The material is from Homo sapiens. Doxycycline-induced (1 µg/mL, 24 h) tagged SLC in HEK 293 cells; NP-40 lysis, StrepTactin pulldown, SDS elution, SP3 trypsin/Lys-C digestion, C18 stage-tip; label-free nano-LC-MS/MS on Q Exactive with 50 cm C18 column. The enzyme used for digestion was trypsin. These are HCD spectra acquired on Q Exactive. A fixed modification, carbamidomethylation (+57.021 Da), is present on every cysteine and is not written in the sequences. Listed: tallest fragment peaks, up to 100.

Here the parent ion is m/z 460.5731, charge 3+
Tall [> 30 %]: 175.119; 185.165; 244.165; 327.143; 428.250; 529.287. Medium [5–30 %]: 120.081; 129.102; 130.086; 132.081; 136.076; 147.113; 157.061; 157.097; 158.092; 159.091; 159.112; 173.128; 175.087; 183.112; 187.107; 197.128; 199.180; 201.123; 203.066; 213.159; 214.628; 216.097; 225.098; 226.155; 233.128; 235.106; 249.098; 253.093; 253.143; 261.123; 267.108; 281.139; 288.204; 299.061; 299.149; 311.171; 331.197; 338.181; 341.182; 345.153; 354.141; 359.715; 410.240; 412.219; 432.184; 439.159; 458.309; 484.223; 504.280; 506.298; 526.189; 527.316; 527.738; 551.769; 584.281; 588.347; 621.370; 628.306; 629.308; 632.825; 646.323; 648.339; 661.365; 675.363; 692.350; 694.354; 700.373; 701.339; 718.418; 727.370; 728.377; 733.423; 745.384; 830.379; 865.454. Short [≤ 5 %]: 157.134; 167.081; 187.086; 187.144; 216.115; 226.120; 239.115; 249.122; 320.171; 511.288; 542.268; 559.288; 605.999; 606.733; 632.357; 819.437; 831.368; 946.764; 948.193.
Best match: LVISHEGDPAWR
Match confidence: very high
Modifications: none
Molecular formula: C62H94N18O18
Theoretical neutral mass: 1378.6993 Da
Precursor mass error: -1.4 ppm
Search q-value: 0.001
Protein: Pecanex-like protein 3 (PCNX3, Q9H6A9)
Position in protein: 1677-1688
Species: Homo sapiens
Precursor neutral mass: 1378.697 Da
Order not fixed by the main ion series: L1-V2, G7-D8, P9-W11
Ion assignments: 175.119 is y(1)+, 529.287 is y(4)+, 701.339 is y(6)+, 830.379 is y(7)+, 484.223 is y(8)++, 527.738 is y(9)++, 584.281 is y(10)++, 213.159 is b(2)+, 158.092 is y(1)-NH3+, 661.365 is b(6)-H2O+, 185.165 is a(2)+, 320.171 is internal-ISH-H2O, 338.181 is internal-ISH, 354.141 is internal-SHE, 439.159 is internal-HEGD, 159.091 is immonium W